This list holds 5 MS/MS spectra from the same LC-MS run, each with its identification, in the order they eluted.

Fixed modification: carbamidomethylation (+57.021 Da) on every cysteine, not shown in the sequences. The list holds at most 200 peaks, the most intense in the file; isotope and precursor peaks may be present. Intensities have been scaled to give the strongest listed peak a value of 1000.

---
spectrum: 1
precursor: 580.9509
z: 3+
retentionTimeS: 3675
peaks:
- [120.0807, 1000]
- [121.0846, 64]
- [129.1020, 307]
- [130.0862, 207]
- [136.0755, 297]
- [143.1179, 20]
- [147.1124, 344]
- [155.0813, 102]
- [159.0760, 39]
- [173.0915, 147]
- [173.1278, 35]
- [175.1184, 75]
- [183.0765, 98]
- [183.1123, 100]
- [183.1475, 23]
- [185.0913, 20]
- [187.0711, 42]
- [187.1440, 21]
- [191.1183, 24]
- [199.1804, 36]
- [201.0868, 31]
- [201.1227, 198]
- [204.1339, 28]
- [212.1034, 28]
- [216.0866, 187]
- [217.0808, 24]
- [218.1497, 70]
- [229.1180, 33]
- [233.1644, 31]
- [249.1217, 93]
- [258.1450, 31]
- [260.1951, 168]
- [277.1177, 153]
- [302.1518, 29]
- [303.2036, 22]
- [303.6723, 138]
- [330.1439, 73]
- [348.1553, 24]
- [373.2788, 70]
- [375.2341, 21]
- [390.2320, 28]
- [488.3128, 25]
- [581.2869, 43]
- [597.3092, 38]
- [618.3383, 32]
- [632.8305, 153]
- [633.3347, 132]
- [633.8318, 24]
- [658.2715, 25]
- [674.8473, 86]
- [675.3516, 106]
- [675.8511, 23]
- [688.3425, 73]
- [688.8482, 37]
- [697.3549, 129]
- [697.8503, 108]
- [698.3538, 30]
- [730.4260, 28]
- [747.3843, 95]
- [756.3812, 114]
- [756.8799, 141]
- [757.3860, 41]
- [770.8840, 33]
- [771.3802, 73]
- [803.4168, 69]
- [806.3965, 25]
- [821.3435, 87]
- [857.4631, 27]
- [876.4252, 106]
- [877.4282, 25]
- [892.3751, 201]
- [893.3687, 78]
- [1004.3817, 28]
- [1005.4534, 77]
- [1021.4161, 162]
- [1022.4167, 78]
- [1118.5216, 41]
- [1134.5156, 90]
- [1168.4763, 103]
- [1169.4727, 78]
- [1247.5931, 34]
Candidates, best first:
  EAFEAYRQEEDILK (firm, 99%)
Assignments:
  147.1124 y1
  260.1951 y2
  373.2788 y3
  187.1440 y3++
  488.3128 y4
  597.3092 y9++
  632.8305 y10++
  697.3549 y11++
  770.8840 y12++
  806.3965 y13++
  201.0868 b2
  348.1553 b3
  129.1020 y1-H2O
  130.0862 y1-NH3
  688.3425 y11-H2O++
  183.0765 b2-H2O
  330.1439 b3-H2O
  173.0915 a2
  201.1227 internal-DI-CO
  229.1180 internal-DI
  249.1217 internal-FE-CO
  277.1177 internal-FE
  120.0807 immonium F
  136.0755 immonium Y
  121.0846 immonium F iso1
  633.3347 y10++ iso1
  633.8318 y10++ iso2
  688.8482 y11-H2O++ iso1
  697.8503 y11++ iso1
  698.3538 y11++ iso2

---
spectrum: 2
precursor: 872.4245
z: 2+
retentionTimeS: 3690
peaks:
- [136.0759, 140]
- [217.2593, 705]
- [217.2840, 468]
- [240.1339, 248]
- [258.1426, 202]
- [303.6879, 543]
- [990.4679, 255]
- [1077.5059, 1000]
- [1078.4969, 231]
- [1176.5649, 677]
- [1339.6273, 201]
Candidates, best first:
  GTVFYVSGEESAEQIK (good, 90%)
Assignments:
  990.4679 y9
  1077.5059 y10
  1176.5649 y11
  1339.6273 y12
  258.1426 b3
  240.1339 b3-H2O
  136.0759 immonium Y

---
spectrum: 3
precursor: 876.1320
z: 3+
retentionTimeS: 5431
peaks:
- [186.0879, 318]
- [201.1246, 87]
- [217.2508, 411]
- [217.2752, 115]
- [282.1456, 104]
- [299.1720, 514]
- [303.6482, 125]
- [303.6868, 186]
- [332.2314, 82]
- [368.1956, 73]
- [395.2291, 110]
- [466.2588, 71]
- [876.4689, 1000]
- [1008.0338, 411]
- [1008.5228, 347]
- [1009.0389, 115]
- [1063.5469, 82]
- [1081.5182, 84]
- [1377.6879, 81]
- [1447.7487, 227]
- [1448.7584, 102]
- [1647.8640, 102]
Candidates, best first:
  QGIIAEPAGAASIAALEEMKDDIKGK (good, 90%)
Assignments:
  332.2314 y3
  1063.5469 y9
  1447.7487 y13
  1647.8640 y15
  1008.0338 y20++
  186.0879 b2
  299.1720 b3
  282.1456 b3-NH3
  395.2291 b4-NH3
  201.1246 internal-SI
  368.1956 internal-PAGAA
  1448.7584 y13 iso1

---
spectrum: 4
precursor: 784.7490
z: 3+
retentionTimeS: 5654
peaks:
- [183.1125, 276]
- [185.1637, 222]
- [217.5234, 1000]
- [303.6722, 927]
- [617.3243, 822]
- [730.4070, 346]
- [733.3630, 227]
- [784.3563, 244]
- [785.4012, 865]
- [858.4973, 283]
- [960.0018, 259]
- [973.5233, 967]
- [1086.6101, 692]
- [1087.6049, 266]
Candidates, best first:
  ISAYKEEFQAVIDKIGNGLEK (good, 90%)
Assignments:
  617.3243 y6
  730.4070 y7
  858.4973 y8
  973.5233 y9
  1086.6101 y10
  183.1125 b2-H2O
  1087.6049 y10 iso1

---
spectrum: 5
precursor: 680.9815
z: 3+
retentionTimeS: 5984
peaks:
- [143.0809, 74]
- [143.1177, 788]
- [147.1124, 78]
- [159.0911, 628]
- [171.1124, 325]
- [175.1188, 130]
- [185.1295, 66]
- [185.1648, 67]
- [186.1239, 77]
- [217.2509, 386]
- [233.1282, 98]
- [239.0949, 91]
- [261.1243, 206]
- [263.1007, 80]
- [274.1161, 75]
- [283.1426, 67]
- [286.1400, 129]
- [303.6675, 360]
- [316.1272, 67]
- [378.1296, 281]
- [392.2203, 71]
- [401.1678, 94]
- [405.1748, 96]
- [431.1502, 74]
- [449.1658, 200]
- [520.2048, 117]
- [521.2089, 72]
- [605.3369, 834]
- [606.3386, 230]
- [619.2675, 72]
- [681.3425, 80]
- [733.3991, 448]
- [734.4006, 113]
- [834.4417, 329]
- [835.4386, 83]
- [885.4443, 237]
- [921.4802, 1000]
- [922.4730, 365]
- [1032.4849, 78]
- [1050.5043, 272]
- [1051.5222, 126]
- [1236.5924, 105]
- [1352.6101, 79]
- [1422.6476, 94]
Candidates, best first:
  AVDDFAADWESTQGRPYI (firm, 99%)
Assignments:
  392.2203 y3
  605.3369 y5
  733.3991 y6
  834.4417 y7
  921.4802 y8
  1050.5043 y9
  1236.5924 y10
  1422.6476 y12
  171.1124 b2
  286.1400 b3
  401.1678 b4
  619.2675 b6
  143.1177 a2
  143.0809 internal-AA
  233.1282 internal-PY-CO
  261.1243 internal-PY
  263.1007 internal-DF
  316.1272 internal-WE
  378.1296 internal-DDF
  405.1748 internal-DFAA
  449.1658 internal-DDFA
  159.0911 immonium W
  606.3386 y5 iso1
  734.4006 y6 iso1
  835.4386 y7 iso1

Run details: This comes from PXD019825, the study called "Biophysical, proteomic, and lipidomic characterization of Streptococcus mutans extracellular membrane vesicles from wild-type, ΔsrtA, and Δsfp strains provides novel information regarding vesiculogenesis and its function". Sample organism: Streptococcus mutans serotype C. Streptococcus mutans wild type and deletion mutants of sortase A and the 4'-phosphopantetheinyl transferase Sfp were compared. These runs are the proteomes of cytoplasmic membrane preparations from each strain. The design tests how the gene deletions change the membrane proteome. Recorded for this sample: material: cytoplasmic membrane; medium: Terleckyj defined medium; genotype: wild type. For digestion, trypsin was used. The experiment used Q Exactive HF as its mass spectrometer.